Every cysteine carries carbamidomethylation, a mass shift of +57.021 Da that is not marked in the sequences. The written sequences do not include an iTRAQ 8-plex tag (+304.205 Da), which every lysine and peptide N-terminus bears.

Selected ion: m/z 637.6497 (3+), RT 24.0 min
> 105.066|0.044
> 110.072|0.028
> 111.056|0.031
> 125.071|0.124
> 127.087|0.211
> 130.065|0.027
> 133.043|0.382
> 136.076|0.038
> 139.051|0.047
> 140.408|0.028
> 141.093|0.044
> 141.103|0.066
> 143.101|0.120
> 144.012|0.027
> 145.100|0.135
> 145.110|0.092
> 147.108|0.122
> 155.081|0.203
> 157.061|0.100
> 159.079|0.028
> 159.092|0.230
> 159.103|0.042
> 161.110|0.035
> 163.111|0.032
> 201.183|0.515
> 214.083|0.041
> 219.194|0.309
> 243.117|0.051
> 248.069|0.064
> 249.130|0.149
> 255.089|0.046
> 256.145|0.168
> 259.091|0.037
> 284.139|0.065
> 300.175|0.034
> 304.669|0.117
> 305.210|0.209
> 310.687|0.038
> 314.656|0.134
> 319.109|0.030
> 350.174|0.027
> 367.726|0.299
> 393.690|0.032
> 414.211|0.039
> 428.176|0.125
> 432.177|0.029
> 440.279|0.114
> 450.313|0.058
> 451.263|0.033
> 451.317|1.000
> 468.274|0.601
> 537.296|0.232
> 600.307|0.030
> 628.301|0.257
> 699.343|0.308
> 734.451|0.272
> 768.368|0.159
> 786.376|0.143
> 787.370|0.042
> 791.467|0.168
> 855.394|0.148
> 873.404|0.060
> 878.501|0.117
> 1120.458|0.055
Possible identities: {"YCASSCSGPWK": "99%"}
PTMs: only the fixed ones; Molecular formula: C69[13C]14H127N21[15N]2O24S2; Mass error: -0.2 ppm; Bond coverage: 9 of 10; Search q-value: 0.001
Fragment matches: 451.317 -> y1+ | 468.274 -> b1+ | 133.043 -> imm C(cam) | 699.343 -> b3+ | 367.726 -> y3++ | 734.451 -> y3+ | 628.301 -> b2+ | 159.092 -> imm W | 127.087 -> internal GP-CO | 305.210 -> cleaved tag | 155.081 -> internal GP | 791.467 -> y4+ | 256.145 -> internal PW-CO | 768.368 -> b4-H2O+ | 855.394 -> b5-H2O+ | 786.376 -> b4+ | 878.501 -> y5+ | 440.279 -> a1+ | 284.139 -> internal PW | 248.069 -> internal SC | 873.404 -> b5+ | 1120.458 -> b7+ | 136.076 -> imm Y | 310.687 -> y2-NH3++ | 600.307 -> a2+

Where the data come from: The biological material was derived from Prorocentrum donghaiense. Cleaved with trypsin. Spectra from Q Exactive, fragmentation method HCD.